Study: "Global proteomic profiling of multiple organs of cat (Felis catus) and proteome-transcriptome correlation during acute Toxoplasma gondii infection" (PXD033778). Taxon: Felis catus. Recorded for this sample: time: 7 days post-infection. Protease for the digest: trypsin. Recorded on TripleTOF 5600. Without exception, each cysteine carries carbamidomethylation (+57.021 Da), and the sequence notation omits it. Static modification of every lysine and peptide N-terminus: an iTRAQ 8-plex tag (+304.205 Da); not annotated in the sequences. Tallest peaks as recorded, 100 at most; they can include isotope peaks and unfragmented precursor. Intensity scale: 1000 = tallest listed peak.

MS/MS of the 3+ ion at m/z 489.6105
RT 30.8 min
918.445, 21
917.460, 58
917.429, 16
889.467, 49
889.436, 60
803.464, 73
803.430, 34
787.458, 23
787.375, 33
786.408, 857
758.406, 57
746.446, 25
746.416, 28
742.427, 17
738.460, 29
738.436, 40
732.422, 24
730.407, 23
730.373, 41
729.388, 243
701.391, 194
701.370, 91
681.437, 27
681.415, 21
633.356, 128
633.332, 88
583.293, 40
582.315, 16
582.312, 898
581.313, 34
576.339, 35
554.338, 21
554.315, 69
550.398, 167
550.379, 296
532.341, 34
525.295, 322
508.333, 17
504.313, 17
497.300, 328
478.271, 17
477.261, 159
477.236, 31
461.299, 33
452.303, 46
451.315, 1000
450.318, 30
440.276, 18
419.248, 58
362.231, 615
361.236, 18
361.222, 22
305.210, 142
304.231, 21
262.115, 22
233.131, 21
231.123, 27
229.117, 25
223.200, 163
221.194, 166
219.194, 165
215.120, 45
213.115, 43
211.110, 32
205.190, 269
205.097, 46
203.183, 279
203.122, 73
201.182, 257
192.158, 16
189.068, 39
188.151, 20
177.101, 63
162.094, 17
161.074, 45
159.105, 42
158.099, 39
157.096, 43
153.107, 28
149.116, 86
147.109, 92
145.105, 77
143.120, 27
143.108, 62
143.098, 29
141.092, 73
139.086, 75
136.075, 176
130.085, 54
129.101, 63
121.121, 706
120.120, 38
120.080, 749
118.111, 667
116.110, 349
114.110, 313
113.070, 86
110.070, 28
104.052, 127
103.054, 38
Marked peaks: [(451.315, "y1 +K"), (550.379, "y2 +V"), (681.437, "y3 +M"), (738.460, "y4 +G"), (362.231, "b1 +G"), (525.295, "b2 +Y"), (582.312, "b3 +G"), (729.388, "b4 +F"), (786.408, "b5 +G"), (917.460, "b6 +M"), (497.300, "a2"), (554.315, "a3"), (701.391, "a4"), (161.074, "GM-CO internal"), (177.101, "GF-CO internal"), (189.068, "GM internal"), (205.097, "GF internal"), (104.052, "Imm-M"), (136.075, "Imm-Y"), (305.210, "cleaved tag"), (114.110, "tag reporter"), (116.110, "tag reporter"), (118.111, "tag reporter"), (120.120, "tag reporter"), (121.121, "tag reporter")]
Ranking:
* GYGFGMVK (0.99)
Mods: only the fixed ones | Chemical formula: C54[13C]14H107N15[15N]2O16S | Monoisotopic mass: 1465.8213 Da | Mass error: -7.9 ppm | Explained intensity: 60% | From protein: Non-selective voltage-gated ion channel VDAC3 (VDAC3, A0ABI7ZET3) | Location: 21-28 | Protein's organism: Felis catus | Observed mass: 1465.810 Da